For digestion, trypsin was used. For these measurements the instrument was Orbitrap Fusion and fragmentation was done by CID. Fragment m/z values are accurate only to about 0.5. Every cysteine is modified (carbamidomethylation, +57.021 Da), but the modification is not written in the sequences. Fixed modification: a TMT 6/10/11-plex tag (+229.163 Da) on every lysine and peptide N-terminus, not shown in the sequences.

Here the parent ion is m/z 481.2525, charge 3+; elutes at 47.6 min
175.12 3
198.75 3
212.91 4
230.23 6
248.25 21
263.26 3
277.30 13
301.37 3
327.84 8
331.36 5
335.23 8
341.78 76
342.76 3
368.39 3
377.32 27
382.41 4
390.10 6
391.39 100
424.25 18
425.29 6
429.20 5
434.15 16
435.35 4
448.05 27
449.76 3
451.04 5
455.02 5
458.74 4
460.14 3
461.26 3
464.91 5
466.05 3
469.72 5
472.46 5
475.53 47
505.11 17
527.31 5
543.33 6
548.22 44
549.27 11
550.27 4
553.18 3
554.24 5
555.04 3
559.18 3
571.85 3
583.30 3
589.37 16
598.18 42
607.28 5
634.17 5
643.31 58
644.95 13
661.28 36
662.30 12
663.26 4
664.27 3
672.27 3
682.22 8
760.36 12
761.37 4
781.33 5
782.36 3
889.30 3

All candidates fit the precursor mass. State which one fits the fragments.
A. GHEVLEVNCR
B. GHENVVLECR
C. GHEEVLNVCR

Answer: C (GHEEVLNVCR).

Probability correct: 99%
Matched peaks: y1 (175.12) | y2 (335.23) | y3 (434.15) | y4 (548.22) | y5 (661.28) | y6 (760.36) | b2 (424.25) | b3 (553.18) | b3++ (277.30) | b4 (682.22) | b4++ (341.78) | b5 (781.33) | b5++ (391.39) | b6++ (448.05) | b7++ (505.11) | b8++ (554.24) | p-H2O+++ (475.53) | b2 isotope (425.29) | y4 isotope (549.27) | y5 isotope (662.30) | y6 isotope (761.37) | b5 isotope (782.36)